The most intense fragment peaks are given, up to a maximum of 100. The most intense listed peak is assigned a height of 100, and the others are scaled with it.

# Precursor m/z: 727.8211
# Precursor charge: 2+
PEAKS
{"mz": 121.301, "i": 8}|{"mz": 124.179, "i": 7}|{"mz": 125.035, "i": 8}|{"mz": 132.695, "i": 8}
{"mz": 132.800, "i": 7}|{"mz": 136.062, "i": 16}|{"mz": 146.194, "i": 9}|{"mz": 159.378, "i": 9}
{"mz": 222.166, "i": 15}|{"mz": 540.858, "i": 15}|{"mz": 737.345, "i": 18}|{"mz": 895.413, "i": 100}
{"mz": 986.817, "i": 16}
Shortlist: {"GSDNSVSASSSTAER": 0.60}
Observed mass: 1453.628 Da
Peak annotations: 737.345 (y_7) | 895.413 (y_9 +SA)

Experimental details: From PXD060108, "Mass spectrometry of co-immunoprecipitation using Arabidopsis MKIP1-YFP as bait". Species sampled: Arabidopsis thaliana. Sample conditions: strain: Col-0; extract: anti-YFP co-immunoprecipitate. The peptides come from proteins digested with trypsin. Instrument for these spectra: Q Exactive. Multiply charged fragments may be listed at their singly charged m/z, since the data were charge-deconvoluted.